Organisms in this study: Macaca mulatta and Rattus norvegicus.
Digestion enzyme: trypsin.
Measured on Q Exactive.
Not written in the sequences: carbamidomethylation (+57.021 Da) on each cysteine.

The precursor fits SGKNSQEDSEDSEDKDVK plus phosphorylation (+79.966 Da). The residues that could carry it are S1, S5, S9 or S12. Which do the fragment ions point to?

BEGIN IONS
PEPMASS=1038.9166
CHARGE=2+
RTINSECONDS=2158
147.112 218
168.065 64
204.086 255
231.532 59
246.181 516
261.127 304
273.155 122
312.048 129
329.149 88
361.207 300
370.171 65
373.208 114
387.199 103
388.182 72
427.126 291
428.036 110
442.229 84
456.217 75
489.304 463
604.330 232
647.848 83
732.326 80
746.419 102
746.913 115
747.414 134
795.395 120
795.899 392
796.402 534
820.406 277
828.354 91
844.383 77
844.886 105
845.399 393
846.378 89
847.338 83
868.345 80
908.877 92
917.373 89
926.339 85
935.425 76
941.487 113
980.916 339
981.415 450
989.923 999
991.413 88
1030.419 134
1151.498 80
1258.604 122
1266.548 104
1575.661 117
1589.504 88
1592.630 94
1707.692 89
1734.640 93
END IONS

b3 at 273.155 and b4 at 387.199 can be matched with the modification on S5, but not with it on S1. Judged by b8 at 926.339, y10 at 1151.498 and y11 at 1266.548, the fit is to S5 and not to S9. For y7 at 820.406, b8 at 926.339 and y11 at 1266.548, S5 gives a match and placement on S12 gives none. It is on S5, making the peptide SGKNS[Phospho]QEDSEDSEDKDVK.

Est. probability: 98%
Marked peaks: 989.923 prec-H3PO4^2+, 246.181 y2, 489.304 y4, 361.207 y3, 820.406 y7, 604.330 y5, 147.112 y1, 273.155 b3, 1266.548 y11, 387.199 b4, 1592.630 y14-H3PO4, 828.354 b8-H3PO4, 926.339 b8, 1151.498 y10, 935.425 y8, 456.217 b5-H3PO4, 370.171 b4-NH3